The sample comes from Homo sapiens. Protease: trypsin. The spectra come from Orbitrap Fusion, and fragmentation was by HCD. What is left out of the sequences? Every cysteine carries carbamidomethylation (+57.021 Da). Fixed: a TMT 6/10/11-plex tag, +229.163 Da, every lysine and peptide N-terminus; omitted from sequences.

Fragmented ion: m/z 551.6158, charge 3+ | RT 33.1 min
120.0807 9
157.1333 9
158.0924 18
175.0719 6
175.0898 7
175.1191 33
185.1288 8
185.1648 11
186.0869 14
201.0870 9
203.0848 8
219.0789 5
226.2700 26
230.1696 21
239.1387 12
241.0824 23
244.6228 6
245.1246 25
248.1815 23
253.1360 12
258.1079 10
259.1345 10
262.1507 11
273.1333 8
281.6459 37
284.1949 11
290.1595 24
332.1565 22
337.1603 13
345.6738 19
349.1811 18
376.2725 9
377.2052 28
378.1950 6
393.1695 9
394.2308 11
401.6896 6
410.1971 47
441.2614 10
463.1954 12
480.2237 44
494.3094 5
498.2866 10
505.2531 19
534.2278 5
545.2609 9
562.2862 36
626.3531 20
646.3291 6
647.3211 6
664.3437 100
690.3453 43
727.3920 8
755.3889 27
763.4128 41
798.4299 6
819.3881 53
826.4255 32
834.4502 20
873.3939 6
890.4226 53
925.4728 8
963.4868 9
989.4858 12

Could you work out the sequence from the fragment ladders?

The neutral mass is 1651.826 Da for the 3+ precursor at m/z 551.6158.

Reading the y ions from the C-terminus, with water plus a proton (19.018) as the start:
y1 175.1191: +156.1013 = R
y2 262.1507: +87.0316 = S
y3 349.1811: +87.0304 = S
y4 480.2237: +131.0426 = M
y6 664.3437: +184.1200 = possibly A + L/I
y7 763.4128: +99.0691 = V
y8 834.4502: +71.0374 = A
y9 963.4868: +129.0366 = E
Difference between MH+ and the last y ion: 689.35 = an unread stretch

Reading the b ions from the N-terminus, with a proton (1.007) as the start:
b1 377.2052: +376.1979 = M(+15.99) with the terminal +229.16
b3 562.2862: +185.0810 = possibly A + N, or G + Q
b4 690.3453: +128.0591 = Q
b5 819.3881: +129.0428 = E
b6 890.4226: +71.0345 = A
b7 989.4858: +99.0632 = V

These singly charged ions give only part of the sequence: M[Oxidation]<gap 185.0810>QEAV<gap 184.1200>MSSR.

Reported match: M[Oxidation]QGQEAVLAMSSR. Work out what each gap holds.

- QG: calculated 185.080, observed 185.0810
- LA: calculated 184.121, observed 184.1200
Peptide mass: 1651.822 Da (calculated).

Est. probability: 99%
Ions assigned:
int. LA-CO: 157.1333
y_1-NH3: 158.0924
int. SS: 175.0719
int. AM-CO: 175.0898
y_1: 175.1191
int. LA: 185.1288
int. QG: 186.0869
int. EA: 201.0870
int. AM: 203.0848
int. MS: 219.0789
whole tag: 230.1696
y_2-NH3: 245.1246
int. QE: 258.1079
y_2: 262.1507
int. AVL: 284.1949
y_3-NH3: 332.1565
y_3: 349.1811
b_1: 377.2052
y_4-NH3: 463.1954
y_4: 480.2237
b_3-CH4SO: 498.2866
b_3-NH3: 545.2609
b_3: 562.2862
y_6-H2O: 646.3291
y_6-NH3: 647.3211
y_6: 664.3437
b_4: 690.3453
b_5-CH4SO: 755.3889
y_7: 763.4128
b_5: 819.3881
b_6-CH4SO: 826.4255
y_8: 834.4502
b_6-NH3: 873.3939
b_6: 890.4226
y_9: 963.4868
b_7: 989.4858